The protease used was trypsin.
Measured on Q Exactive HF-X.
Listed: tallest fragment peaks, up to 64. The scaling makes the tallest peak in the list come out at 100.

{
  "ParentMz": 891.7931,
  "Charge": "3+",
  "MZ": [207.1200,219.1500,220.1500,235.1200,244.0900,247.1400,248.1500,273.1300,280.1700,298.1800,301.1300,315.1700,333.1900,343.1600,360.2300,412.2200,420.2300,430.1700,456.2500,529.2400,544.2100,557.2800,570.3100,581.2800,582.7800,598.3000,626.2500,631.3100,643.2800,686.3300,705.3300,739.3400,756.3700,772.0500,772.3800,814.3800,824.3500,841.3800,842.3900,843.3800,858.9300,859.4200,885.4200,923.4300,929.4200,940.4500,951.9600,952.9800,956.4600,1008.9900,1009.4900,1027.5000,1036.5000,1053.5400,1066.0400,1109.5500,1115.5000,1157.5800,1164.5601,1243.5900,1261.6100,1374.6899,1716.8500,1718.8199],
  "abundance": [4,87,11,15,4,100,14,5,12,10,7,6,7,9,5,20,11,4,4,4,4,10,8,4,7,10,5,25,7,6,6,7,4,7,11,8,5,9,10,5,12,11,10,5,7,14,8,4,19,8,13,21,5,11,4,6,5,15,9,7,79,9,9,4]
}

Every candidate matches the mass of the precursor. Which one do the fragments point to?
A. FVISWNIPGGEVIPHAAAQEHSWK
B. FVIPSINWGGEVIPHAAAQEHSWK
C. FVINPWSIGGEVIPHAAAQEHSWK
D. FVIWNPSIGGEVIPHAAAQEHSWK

Which one? B, FVIPSINWGGEVIPHAAAQEHSWK.

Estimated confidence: 99%
What each peak is:
mz,ion
219.1500,a2
235.1200,PH internal
247.1400,b2
301.1300,NW internal
333.1900,y2
343.1600,GGEV internal
360.2300,b3
412.2200,PSIN internal
420.2300,y3
430.1700,WGGE internal
557.2800,y4
582.7800,y10++
598.3000,PSINW internal
631.3100,y11++
686.3300,y5
772.0500,y21+++
772.3800,y21+++ iso1
814.3800,y6
858.9300,y16++
885.4200,y7
951.9600,y17++
956.4600,y8
1008.9900,y18++
1009.4900,y9-H2O
1027.5000,y9
1053.5400,b10-H2O
1157.5800,y21++
1164.5601,y10
1243.5900,y11-H2O
1261.6100,y11
1374.6899,y12
1716.8500,y16